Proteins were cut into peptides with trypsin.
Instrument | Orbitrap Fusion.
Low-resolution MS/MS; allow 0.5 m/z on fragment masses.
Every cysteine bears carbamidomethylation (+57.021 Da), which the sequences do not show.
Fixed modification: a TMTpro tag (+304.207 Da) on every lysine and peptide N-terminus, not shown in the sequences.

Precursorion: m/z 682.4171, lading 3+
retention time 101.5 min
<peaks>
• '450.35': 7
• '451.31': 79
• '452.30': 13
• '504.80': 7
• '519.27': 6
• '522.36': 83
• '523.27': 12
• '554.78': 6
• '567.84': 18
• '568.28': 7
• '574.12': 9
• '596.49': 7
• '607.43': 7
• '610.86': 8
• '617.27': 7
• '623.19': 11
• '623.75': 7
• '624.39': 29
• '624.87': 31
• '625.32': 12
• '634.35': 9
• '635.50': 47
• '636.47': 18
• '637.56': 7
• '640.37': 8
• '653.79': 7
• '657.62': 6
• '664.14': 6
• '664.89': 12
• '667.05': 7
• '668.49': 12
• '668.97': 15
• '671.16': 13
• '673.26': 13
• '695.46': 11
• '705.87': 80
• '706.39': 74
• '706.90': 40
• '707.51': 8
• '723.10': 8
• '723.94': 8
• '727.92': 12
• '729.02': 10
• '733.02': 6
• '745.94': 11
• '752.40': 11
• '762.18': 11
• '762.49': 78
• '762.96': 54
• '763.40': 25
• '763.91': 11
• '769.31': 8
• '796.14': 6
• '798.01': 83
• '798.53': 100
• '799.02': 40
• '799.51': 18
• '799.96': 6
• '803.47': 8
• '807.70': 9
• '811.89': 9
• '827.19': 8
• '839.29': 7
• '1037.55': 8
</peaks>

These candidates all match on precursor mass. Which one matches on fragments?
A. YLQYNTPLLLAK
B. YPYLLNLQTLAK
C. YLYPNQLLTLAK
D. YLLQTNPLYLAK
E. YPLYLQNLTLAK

YLLQTNPLYLAK, choice D. b and y ions with a match: 5 for A, 4 for B, 4 for C, 7 for D and 3 for E.

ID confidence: high
Fragment assignments:
m/z 451.31: y1
m/z 452.30: y1 13C
m/z 504.80: y6 2+
m/z 519.27: b6 2+
m/z 522.36: y2
m/z 523.27: y2 13C
m/z 567.84: b7 2+
m/z 624.39: b8 2+
m/z 635.50: y3
m/z 636.47: y3 13C
m/z 705.87: b9 2+
m/z 723.94: y10-H2O 2+
m/z 733.02: y10 2+
m/z 762.49: b10 2+
m/z 798.01: b11 2+
m/z 798.53: y4
m/z 1037.55: b6